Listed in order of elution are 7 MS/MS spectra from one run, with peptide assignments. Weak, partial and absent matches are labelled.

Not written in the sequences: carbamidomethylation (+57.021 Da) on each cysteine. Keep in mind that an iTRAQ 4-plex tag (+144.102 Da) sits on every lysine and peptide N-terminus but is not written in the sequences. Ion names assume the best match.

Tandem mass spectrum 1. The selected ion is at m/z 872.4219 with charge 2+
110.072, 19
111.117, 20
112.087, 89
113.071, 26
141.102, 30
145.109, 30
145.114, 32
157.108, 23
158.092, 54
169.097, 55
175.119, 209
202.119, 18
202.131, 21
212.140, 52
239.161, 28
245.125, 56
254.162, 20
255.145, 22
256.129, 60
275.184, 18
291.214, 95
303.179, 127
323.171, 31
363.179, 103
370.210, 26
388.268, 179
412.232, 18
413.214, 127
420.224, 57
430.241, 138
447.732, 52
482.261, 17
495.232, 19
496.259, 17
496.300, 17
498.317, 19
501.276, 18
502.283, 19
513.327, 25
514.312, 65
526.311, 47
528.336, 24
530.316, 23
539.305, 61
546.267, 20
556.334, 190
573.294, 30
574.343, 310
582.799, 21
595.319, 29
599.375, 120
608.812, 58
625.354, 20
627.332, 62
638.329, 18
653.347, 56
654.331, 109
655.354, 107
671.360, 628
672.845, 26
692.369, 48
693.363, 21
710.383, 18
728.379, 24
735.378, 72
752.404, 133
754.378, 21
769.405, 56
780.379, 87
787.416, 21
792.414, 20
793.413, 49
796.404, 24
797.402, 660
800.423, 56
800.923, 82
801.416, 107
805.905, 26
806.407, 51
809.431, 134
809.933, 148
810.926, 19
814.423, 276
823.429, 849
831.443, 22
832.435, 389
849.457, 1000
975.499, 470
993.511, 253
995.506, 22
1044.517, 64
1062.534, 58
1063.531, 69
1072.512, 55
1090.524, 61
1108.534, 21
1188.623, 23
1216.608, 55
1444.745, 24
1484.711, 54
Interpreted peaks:
175.119,y1 +R
430.241,y4 +PAS
501.276,y5 +A
655.354,y7 +PG
752.404,y8 +P
849.457,y9 +P
202.131,b1 +G
303.179,b2 +T
556.334,b4 +PR
671.360,b5 +N(deam)
728.379,b6 +G
157.108,y1-H2O
158.092,y1-NH3
245.125,y2-NH3
412.232,y4-H2O
413.214,y4-NH3
638.329,y7-NH3
735.378,y8-NH3
831.443,y9-H2O
832.435,y9-NH3
975.499,y11-H3PO4
1090.524,y12-H3PO4
539.305,b4-NH3
653.347,b5-H2O
654.331,b5-NH3
797.402,b7-H3PO4
447.732,b8-H3PO4++
496.259,b9-H3PO4++
573.294,b11-H3PO4++
1216.608,b12-H3PO4
608.812,b12-H3PO4++
275.184,a2
528.336,a4
823.429,parent-H3PO4++
141.102,AP-CO internal
169.097,AP internal
254.162,PR internal
256.129,PAS internal
323.171,PPGA internal
420.224,PPPGA internal
112.087,immonium R-NH3
145.109,whole tag
Likeliest peptide: GTPRN(deam)GS(ph)PPPGAPASR (0.90)
Modified residues: deamidation on N5 and phosphorylation on S7
Measured neutral mass: 1742.829 Da
Order taken from the database: P3-R4, P10-G11, P13-S15

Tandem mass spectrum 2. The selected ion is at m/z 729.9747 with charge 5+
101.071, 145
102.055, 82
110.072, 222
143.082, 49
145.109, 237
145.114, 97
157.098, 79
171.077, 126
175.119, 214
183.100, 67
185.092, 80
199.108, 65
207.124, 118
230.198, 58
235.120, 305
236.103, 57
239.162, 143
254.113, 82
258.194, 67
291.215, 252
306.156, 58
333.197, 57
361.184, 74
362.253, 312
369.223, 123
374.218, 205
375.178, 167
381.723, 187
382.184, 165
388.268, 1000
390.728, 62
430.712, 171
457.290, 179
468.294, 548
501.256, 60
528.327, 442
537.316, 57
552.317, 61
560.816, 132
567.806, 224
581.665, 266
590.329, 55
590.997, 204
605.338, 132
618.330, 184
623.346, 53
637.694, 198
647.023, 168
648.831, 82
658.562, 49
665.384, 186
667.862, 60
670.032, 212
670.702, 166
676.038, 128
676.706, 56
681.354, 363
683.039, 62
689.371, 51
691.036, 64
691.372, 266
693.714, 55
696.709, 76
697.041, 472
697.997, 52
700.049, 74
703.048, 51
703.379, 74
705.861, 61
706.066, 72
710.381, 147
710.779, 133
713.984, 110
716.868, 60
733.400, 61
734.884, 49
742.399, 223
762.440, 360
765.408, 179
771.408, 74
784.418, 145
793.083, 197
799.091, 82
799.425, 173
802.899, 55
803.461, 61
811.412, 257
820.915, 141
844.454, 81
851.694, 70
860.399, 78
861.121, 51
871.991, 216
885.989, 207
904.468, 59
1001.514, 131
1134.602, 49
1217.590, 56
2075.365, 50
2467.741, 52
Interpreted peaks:
291.215,y1 +K
388.268,y2 +P
382.184,y5++ +HAS(ph)
430.712,y6++ +P
258.194,b1 +L
552.317,b8++
681.354,b10++ +EE
885.989,b12++ +KH
590.997,b12+++
623.346,b13+++ +P
647.023,b14+++ +A
676.038,b15+++ +S
742.399,b17+++ +AQ
771.408,b18+++ +S
457.290,y3-H3PO4
528.327,y4-H3PO4
665.384,y5-H3PO4
333.197,y5-H3PO4++
762.440,y6-H3PO4
381.723,y6-H3PO4++
1134.602,y10-H3PO4
567.806,y10-H3PO4++
618.330,y11-H3PO4++
369.223,b2-NH3
230.198,a1
306.156,HPA internal
101.071,immonium Q
102.055,immonium E
110.072,immonium H
145.109,whole tag
Likeliest peptide: LQSGETAKEEKHPASAQSTPSSTPHAS(ph)PK with an M+1 precursor (0.95)
Modified residues: phosphorylation on S27
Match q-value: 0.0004
Measured neutral mass: 3644.837 Da (M+1 peak)
Order taken from the database: Q2-K8, K11-H12, A16-Q17, T19-T23, H25-S27

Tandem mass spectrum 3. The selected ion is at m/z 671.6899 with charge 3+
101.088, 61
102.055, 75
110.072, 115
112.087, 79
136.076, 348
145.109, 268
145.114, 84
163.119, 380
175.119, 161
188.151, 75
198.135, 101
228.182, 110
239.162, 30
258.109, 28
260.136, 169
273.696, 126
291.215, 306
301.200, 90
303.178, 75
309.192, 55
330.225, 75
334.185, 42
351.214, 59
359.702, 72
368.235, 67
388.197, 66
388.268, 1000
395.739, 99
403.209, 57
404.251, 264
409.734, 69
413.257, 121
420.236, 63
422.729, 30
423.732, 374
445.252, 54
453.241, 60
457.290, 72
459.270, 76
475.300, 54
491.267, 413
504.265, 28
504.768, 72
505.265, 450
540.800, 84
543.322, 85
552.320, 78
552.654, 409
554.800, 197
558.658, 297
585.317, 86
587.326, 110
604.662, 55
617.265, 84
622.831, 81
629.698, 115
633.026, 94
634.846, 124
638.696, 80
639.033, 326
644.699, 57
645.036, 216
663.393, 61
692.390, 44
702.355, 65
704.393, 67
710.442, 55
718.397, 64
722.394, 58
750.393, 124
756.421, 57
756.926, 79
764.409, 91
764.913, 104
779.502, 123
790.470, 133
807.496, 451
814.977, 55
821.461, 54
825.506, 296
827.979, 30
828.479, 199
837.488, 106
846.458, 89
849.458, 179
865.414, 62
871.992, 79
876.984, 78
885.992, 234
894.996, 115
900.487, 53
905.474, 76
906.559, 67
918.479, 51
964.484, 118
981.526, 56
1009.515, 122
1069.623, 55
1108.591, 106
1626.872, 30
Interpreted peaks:
291.215,y1 +K
388.268,y2 +P
475.300,y3 +S
825.506,y6 +PPR
413.257,y6++
585.317,y12+++
260.136,b1 +N(deam)
718.397,b4 +GKE
359.702,b4++
846.458,b5 +Q
423.732,b5++
457.290,y3-H2O
710.442,y5-H2O
807.496,y6-H2O
404.251,y6-H2O++
906.559,y7-H2O
639.033,parent-H3PO4+++
351.214,PPR internal
459.270,GKE internal
587.326,GKEQ internal
102.055,immonium E
112.087,immonium R-NH3
136.076,immonium Y
145.109,whole tag
Likeliest peptide: N(deam)GKEQY(ph)VPPRSPK (0.40)
Measured neutral mass: 2012.048 Da

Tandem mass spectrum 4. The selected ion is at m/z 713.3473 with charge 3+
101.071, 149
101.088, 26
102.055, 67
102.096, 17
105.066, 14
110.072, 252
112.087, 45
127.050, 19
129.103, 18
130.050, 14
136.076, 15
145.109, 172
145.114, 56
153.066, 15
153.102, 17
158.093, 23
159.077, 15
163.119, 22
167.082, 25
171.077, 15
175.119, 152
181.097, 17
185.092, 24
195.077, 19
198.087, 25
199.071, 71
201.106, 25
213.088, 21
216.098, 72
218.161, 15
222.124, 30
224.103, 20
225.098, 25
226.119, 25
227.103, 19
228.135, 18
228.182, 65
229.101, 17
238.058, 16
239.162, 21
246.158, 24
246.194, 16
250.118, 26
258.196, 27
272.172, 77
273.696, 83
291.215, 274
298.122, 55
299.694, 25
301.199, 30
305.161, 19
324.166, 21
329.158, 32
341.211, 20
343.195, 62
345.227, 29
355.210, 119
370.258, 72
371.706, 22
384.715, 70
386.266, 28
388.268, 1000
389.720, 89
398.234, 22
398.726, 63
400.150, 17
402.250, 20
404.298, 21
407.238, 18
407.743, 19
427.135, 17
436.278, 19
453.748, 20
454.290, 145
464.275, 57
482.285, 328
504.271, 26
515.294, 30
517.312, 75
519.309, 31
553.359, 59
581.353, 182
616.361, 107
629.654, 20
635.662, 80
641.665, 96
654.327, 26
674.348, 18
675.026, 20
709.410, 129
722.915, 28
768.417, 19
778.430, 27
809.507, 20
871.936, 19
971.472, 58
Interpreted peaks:
291.215,y1 +K
388.268,y2 +P
519.309,y3 +M
616.361,y4 +P
258.196,b1 +L
345.227,b2 +S
482.285,b3 +H
581.353,b4 +V
709.410,b5 +Q
355.210,b5++
398.726,b6++ +S
370.258,y2-H2O
343.195,y5-H3PO4++
464.275,b3-H2O
778.430,b6-H2O
389.720,b6-H2O++
453.748,b7-H2O++
504.271,b8-H2O++
454.290,a3
553.359,a4
159.077,GT internal
198.087,QS-H2O internal
201.106,PM-CO internal
216.098,QS internal
225.098,SH internal
228.135,VQ internal
229.101,PM internal
324.166,SHV internal
101.071,immonium Q
110.072,immonium H
145.109,whole tag
Likeliest peptide: LSHVQSQTNGGTS(ph)PMPK with an M+1 precursor (0.40); LSHVQS(ph)QTNGGTSPMPK with an M+1 precursor (0.35); LSHVQSQT(ph)N(deam)GGTSPMPK (0.10); LSHVQSQT(ph)NGGTSPMPK with an M+1 precursor (0.05)
Measured neutral mass: 2137.020 Da (M+1 peak)

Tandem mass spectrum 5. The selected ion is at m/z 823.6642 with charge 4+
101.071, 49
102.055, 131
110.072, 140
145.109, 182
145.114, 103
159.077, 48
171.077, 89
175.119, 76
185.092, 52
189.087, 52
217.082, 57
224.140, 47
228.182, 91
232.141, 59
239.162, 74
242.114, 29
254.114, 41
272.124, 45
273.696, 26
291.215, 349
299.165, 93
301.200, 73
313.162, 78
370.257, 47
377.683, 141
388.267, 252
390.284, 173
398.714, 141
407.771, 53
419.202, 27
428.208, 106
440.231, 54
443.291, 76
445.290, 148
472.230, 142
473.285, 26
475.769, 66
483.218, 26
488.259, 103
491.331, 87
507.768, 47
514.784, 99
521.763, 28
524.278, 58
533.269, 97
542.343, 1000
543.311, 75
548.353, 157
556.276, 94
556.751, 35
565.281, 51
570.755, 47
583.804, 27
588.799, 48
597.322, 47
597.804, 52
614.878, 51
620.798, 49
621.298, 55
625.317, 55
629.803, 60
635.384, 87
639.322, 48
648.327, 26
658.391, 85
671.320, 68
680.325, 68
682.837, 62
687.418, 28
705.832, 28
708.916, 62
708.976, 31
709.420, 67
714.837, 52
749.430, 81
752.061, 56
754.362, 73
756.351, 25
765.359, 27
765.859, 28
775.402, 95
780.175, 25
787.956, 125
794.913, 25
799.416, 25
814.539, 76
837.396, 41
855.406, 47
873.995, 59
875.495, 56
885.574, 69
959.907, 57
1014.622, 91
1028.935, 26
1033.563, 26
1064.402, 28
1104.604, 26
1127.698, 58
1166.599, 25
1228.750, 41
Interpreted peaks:
291.215,y1 +K
388.267,y2 +P
445.290,y3 +G
542.343,y4 +P
814.539,y5 +K
407.771,y5++
885.574,y6 +A
443.291,y6++
1014.622,y7 +E
1127.698,y8 +L
1228.750,y9 +T
614.878,y9++
658.391,y10++ +S
708.916,y11++ +T
787.956,y13++ +GT
873.995,y15++ +TA
855.406,y22+++
543.311,b3 +NQR
570.755,b8++
370.257,y2-H2O
398.714,b6-H3PO4++
472.230,b7-H3PO4++
521.763,b8-H3PO4++
565.281,b9-H3PO4++
629.803,b10-H3PO4++
680.325,b11-H3PO4++
159.077,GT internal
171.077,TS-H2O internal
185.092,PS internal
189.087,TS internal
217.082,SE internal
473.285,EAK internal
101.071,immonium Q
102.055,immonium E
145.109,whole tag
709.420,y11++ isotope
Likeliest peptide: NQRPSS(ph)M(ox)VSETSTAGTTSTLEAKPGPK with an M+1 precursor (0.70); NQRPS(ph)SM(ox)VSETSTAGTTSTLEAKPGPK with an M+1 precursor (0.30)
The peaks do not settle the modification site.
Measured neutral mass: 3290.628 Da (M+1 peak)

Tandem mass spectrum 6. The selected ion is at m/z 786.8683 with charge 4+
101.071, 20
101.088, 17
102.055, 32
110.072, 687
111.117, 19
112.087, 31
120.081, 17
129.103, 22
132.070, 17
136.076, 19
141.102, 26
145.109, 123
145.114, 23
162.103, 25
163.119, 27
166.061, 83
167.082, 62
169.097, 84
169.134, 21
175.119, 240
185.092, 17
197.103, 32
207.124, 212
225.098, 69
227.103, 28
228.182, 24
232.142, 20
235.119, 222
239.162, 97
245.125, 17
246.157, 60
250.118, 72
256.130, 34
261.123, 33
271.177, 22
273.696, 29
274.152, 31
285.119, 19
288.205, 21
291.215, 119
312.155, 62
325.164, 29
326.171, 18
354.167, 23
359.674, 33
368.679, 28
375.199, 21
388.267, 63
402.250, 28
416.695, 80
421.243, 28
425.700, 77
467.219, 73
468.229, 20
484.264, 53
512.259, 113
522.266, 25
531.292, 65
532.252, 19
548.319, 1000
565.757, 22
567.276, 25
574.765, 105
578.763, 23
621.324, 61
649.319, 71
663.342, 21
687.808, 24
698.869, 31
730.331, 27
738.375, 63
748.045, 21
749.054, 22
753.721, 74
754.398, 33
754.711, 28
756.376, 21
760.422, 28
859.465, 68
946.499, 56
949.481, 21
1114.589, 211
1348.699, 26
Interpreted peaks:
175.119,y1 +R
288.205,y2 +L
548.319,y4 +PY
663.342,y5 +D
859.465,y7 +PV
946.499,y8 +S
1114.589,y10 +PA
1348.699,y12 +PH
949.481,y17++
274.152,b1 +E
375.199,b2 +T
512.259,b3 +H
649.319,b4 +H
325.164,b4++
271.177,y2-NH3
531.292,y4-NH3
359.674,b5-H3PO4++
416.695,b6-H3PO4++
467.219,b7-H3PO4++
574.765,b9-H3PO4++
687.808,b11-H3PO4++
246.157,a1
484.264,a3
621.324,a4
141.102,PA-CO internal
167.082,SP-H2O internal
169.097,PA internal
185.092,SP internal
197.103,SH-CO internal
207.124,HP-CO internal
225.098,SH internal
227.103,PE internal
235.119,HP internal
256.130,PAS internal
261.123,PY internal
312.155,PVD internal
326.171,PEV internal
567.276,PASPVD internal
101.071,immonium Q
102.055,immonium E
110.072,immonium H
112.087,immonium R-NH3
136.076,immonium Y
145.109,whole tag
Likeliest peptide: ETHHS(ph)NTQSPEVSHPHPASPVDPYLR with an M+1 precursor (0.60); ETHHSNT(ph)QSPEVSHPHPASPVDPYLR with an M+1 precursor (0.20); ETHHSNTQS(ph)PEVSHPHPASPVDPYLR with an M+1 precursor (0.20)
The peaks do not settle the modification site.
Measured neutral mass: 3143.444 Da (M+1 peak)

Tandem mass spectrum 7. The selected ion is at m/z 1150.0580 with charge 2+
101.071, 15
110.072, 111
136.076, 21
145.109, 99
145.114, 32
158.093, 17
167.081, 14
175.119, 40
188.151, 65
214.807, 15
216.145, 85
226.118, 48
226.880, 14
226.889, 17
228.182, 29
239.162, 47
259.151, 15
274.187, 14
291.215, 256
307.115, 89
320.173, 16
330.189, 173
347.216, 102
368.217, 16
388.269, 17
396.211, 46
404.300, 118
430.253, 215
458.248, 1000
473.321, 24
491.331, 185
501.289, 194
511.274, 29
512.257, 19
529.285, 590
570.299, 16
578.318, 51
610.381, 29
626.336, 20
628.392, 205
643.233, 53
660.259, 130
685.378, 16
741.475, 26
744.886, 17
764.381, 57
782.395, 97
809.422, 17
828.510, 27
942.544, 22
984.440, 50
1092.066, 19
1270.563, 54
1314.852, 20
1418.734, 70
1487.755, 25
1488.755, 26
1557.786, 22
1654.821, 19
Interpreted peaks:
291.215,y1 +K
404.300,y2 +L
491.331,y3 +S
628.392,y4 +H
741.475,y5 +L
828.510,y6 +S
942.544,y7 +N
1418.734,y11
216.145,b1 +A
330.189,b3 +GG
458.248,b4 +Q
529.285,b5 +A
626.336,b6 +P
274.187,y1-NH3
473.321,y3-H2O
610.381,y4-H2O
1487.755,y12-H3PO4
511.274,b5-H2O
512.257,b5-NH3
782.395,b8-H3PO4
188.151,a1
430.253,a4
501.289,a5
101.071,immonium Q
110.072,immonium H
136.076,immonium Y
145.109,whole tag
1488.755,y12-H3PO4 isotope
Likeliest peptide: AGGQAPSS(ph)PSYENSLHSLK with an M+1 precursor (0.75); AGGQAPS(ph)SPSYENSLHSLK with an M+1 precursor (0.25)
The peaks do not settle the modification site.
Measured neutral mass: 2298.101 Da (M+1 peak)

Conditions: The sample was taken from Mus musculus. The proteins underwent trypsin digestion. The spectra were recorded on Q Exactive.